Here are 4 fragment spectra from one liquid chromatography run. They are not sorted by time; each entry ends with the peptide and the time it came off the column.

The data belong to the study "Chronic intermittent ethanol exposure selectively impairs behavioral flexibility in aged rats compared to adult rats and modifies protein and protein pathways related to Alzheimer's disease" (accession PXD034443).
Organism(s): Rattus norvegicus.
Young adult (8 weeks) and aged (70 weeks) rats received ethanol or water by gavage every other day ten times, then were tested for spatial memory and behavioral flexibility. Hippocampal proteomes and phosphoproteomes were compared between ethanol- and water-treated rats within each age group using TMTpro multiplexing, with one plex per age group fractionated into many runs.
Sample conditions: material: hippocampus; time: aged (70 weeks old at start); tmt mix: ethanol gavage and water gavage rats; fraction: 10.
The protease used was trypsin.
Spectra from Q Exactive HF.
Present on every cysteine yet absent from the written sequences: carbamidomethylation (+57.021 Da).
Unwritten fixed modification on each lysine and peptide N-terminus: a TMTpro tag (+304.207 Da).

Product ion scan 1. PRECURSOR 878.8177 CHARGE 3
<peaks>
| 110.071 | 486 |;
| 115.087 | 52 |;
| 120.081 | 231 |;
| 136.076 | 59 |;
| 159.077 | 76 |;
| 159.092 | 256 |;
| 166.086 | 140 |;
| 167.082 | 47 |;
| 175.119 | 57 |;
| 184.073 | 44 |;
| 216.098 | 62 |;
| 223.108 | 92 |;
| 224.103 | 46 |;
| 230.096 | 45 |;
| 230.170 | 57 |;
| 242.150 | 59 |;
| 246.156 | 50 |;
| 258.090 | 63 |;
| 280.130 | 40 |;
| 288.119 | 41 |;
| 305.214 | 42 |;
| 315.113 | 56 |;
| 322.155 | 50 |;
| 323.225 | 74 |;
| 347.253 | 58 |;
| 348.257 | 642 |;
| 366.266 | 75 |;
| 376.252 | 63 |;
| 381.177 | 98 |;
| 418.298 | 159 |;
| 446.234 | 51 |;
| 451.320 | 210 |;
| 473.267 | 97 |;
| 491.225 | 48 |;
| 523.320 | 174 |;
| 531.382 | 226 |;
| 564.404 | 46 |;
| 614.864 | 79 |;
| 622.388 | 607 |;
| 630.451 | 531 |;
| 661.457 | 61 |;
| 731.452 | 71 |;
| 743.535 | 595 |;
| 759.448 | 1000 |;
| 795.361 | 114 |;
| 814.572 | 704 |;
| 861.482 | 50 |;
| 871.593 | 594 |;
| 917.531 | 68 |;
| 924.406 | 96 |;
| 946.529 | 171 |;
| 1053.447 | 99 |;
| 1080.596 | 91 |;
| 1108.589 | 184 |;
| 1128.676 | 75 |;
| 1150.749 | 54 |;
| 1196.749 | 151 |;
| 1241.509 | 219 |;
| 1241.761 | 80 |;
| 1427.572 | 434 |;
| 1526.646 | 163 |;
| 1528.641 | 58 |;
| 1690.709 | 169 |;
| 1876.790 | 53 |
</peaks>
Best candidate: LLVLAGPCLEETGELLLQTGGF
Certainty: 0.99
Explained peaks: 120.081 = imm(F); 166.086 = y1; 216.098 = internal-TGG; 223.108 = y2; 242.150 = internal-LAG; 280.130 = y3; 288.119 = internal-ETG; 305.214 = whole tag; 315.113 = internal-GPC; 381.177 = y4; 418.298 = b1; 491.225 = y5-H2O; 531.382 = b2; 630.451 = b3; 743.535 = b4; 814.572 = b5; 871.593 = b6; 1128.676 = b8; 1241.761 = b9
Elution time: 108.5 minutes

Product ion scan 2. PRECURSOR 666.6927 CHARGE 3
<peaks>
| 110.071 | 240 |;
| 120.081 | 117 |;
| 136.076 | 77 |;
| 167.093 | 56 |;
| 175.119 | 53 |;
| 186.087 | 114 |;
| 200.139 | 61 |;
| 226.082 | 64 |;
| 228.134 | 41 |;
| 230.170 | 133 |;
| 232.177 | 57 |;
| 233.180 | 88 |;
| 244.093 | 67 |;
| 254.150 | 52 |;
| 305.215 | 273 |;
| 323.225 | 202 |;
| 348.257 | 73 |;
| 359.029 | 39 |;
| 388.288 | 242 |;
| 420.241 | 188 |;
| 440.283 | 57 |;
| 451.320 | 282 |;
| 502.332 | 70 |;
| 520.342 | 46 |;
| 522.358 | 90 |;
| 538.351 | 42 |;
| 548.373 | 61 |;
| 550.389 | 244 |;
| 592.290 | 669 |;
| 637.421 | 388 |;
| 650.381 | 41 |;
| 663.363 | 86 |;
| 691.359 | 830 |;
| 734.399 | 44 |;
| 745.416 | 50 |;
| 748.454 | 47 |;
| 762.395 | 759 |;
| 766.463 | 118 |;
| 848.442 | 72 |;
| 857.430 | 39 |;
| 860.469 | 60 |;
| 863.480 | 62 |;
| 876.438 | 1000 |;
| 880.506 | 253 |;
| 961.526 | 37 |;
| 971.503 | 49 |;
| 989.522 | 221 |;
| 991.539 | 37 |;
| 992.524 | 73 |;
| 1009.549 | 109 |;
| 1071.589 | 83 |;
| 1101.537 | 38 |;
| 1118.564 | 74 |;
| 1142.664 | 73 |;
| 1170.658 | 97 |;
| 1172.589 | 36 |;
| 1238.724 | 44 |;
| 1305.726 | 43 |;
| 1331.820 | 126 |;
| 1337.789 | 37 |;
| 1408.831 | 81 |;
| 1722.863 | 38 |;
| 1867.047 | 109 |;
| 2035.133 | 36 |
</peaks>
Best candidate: N[Deamidated]GDVANLENESKV
Certainty: 0.99
Explained peaks: 186.087 = internal-AN; 200.139 = internal-NL-CO; 226.082 = internal-EN-H2O; 228.134 = internal-NL; 244.093 = internal-EN; 305.215 = whole tag; 420.241 = b1; 502.332 = internal-SK-H2O; 520.342 = internal-SK; 550.389 = y2; 592.290 = b3; 637.421 = y3; 663.363 = a4; 691.359 = b4; 734.399 = a5; 748.454 = y4-H2O; 762.395 = b5; 766.463 = y4; 848.442 = a6; 863.480 = y5-NH3; 876.438 = b6; 880.506 = y5; 961.526 = a7; 989.522 = b7; 991.539 = y6-H2O; 992.524 = y6-NH3; 1009.549 = y6; 1101.537 = b8-NH3; 1118.564 = b8
Elution time: 60.3 minutes

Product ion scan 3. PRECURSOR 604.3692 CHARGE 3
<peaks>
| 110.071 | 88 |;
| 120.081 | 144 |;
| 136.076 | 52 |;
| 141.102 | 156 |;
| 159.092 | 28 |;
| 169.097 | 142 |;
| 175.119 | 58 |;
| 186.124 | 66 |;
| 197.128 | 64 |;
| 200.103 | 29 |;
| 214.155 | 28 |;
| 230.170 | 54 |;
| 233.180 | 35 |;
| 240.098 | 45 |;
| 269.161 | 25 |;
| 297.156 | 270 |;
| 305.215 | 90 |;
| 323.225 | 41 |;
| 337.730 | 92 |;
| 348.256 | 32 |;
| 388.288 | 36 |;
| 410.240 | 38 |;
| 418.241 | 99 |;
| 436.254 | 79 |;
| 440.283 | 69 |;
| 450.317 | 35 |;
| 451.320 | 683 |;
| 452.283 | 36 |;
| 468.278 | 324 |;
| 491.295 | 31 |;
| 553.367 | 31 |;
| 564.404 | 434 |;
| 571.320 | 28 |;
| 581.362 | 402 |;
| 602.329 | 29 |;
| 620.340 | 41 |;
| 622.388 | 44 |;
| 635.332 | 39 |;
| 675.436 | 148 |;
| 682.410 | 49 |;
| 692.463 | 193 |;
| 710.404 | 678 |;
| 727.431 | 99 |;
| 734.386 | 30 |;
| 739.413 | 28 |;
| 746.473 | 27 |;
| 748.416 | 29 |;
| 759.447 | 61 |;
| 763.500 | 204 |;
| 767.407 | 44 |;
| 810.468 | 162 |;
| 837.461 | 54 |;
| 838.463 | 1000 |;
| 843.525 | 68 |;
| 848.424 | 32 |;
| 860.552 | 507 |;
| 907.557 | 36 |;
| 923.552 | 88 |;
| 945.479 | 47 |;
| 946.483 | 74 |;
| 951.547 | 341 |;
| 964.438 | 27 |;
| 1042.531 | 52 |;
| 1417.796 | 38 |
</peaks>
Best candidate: YLEQLPAQLK
Certainty: 0.99
Explained peaks: 136.076 = imm(Y); 141.102 = internal-PA-CO; 169.097 = internal-PA; 200.103 = internal-AQ; 297.156 = internal-PAQ; 305.215 = whole tag; 410.240 = internal-QLPA; 440.283 = a1; 451.320 = y1; 468.278 = b1; 553.367 = a2; 564.404 = y2; 581.362 = b2; 675.436 = y3-NH3; 682.410 = a3; 692.463 = y3; 710.404 = b3; 746.473 = y4-NH3; 763.500 = y4; 810.468 = a4; 838.463 = b4; 843.525 = y5-NH3; 860.552 = y5; 923.552 = a5; 951.547 = b5
Elution time: 77.1 minutes

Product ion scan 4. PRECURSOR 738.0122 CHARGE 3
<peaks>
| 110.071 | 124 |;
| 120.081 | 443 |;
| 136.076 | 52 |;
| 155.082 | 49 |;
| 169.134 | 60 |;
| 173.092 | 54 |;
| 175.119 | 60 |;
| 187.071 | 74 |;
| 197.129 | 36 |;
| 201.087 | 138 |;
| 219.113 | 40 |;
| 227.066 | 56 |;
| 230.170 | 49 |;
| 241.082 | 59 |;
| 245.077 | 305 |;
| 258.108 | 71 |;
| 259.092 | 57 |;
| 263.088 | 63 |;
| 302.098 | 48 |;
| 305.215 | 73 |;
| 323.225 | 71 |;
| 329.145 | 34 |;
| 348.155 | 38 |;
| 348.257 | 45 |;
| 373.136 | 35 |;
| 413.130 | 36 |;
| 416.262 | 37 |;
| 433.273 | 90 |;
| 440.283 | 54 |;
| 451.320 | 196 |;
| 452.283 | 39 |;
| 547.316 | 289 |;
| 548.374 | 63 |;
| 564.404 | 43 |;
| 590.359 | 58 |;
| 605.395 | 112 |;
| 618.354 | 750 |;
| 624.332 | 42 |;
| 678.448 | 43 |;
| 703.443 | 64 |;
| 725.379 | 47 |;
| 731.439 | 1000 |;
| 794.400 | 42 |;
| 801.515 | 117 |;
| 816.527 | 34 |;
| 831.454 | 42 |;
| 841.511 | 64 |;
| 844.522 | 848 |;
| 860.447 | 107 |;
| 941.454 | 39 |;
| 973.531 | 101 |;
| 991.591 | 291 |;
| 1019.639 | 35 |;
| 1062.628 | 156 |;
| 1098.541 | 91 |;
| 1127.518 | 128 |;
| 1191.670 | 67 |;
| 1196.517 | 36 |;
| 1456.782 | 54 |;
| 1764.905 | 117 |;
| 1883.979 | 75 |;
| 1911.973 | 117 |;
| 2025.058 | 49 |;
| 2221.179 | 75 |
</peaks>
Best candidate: QNALLFAEEEDGEAGAED
Certainty: 0.99
Explained peaks: 120.081 = imm(F); 173.092 = internal-AE-CO; 187.071 = internal-GE; 201.087 = internal-AE; 219.113 = internal-FA; 241.082 = internal-EE-H2O; 245.077 = y2-H2O; 258.108 = internal-GEA; 259.092 = internal-EE; 263.088 = y2; 302.098 = internal-EDG; 305.215 = whole tag; 329.145 = internal-EAGA; 348.155 = internal-FAE; 373.136 = y4-H2O; 433.273 = b1; 547.316 = b2; 590.359 = a3; 618.354 = b3; 703.443 = a4; 731.439 = b4; 816.527 = a5; 844.522 = b5; 991.591 = b6; 1062.628 = b7; 1191.670 = b8
Elution time: 84.0 minutes